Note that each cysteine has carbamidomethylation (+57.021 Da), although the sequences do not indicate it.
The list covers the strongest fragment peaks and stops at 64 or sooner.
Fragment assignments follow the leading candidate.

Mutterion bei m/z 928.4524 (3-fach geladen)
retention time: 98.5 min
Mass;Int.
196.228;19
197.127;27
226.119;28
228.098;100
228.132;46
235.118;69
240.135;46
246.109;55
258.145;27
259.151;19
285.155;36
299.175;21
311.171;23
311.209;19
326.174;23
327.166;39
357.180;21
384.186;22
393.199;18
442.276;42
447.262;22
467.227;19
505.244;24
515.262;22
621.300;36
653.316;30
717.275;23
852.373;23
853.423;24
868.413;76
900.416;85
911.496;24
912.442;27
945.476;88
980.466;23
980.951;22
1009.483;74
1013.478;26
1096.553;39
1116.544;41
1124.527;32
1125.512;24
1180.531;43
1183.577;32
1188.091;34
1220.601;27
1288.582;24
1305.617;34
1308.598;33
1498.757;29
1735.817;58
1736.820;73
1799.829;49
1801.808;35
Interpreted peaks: 228.10 [b3-H2O]; 900.42 [y15++]; 868.41 [y15-CH4SO++]; 1009.48 [y8]; 1736.82 [y15-CH4SO iso1]; 1735.82 [y15-CH4SO]; 246.11 [b3]; 1799.83 [y15]; 240.14 [internal ASV-H2O]; 1180.53 [y10]; 442.28 [y4-CH4SO]; 1116.54 [y10-CH4SO]; 327.17 [b4-H2O]; 285.16 [internal GLN]; 621.30 [y5]; 1308.60 [y11]; 912.44 [y7]; 258.15 [internal ASV]; 505.24 [y8++]; 384.19 [b5-H2O]; 357.18 [internal NIE]; 393.20 [y3]
Proposed sequence: SASVGLNIELPHEQQGNPYQDIAM(+15.99)R
Probability correct: 90%
Chemical formula: C118H187N35O41S
Precursor error: +0.3 ppm
Intensity explained: 52%
Bond coverage: 8 of 24
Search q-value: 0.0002
From protein: Cytokinin riboside 5'-monophosphate phosphoribohydrolase (Rmet_2625, Q1LK24)
Protein's organism: Cupriavidus metallidurans
Precursor neutral mass: 2782.335 Da

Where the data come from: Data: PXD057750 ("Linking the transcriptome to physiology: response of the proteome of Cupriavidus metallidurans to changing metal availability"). Organism of origin: Cupriavidus metallidurans CH34. Experimental condition: medium: Tris-buffered mineral salt medium with sodium gluconate. The enzyme used for digestion was trypsin. Acquisition details: instrument Orbitrap Exploris 480, fragmentation HCD.